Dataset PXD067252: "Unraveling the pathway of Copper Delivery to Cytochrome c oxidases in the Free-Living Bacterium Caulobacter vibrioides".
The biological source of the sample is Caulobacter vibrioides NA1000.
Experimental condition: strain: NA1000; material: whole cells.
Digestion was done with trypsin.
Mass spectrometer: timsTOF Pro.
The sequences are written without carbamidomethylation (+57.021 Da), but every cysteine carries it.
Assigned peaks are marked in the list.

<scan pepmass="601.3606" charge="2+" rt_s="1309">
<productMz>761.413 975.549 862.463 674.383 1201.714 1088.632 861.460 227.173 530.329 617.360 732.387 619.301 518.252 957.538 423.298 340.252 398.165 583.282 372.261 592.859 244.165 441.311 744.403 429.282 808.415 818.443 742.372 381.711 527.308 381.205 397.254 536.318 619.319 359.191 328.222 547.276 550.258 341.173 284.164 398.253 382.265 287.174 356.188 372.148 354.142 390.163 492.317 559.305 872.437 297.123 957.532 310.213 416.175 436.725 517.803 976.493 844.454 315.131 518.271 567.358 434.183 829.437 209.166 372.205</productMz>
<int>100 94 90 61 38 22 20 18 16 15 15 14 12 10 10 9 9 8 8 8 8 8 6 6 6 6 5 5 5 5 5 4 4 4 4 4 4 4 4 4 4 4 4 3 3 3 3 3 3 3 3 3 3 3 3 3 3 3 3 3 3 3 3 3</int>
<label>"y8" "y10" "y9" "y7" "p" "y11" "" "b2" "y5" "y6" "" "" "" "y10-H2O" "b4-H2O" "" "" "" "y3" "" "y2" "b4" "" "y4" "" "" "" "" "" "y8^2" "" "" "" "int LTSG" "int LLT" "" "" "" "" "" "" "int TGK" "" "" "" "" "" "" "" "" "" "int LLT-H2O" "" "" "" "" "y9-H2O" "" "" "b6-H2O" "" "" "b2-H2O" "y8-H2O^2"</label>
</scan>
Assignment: LLLTSGSTGKPK - confident, 99%
Mods: none
Chemical formula: C53H96N14O17
Precursor error: -0.9 ppm
Share of listed intensity explained: 71%
Bond coverage: 10 of 11
Protein: Feruloyl-CoA synthetase (CCNA_00395, A0A0H3C4G9)
Position in protein: 209-220
Organism: Caulobacter vibrioides
Observed mass: 1200.707 Da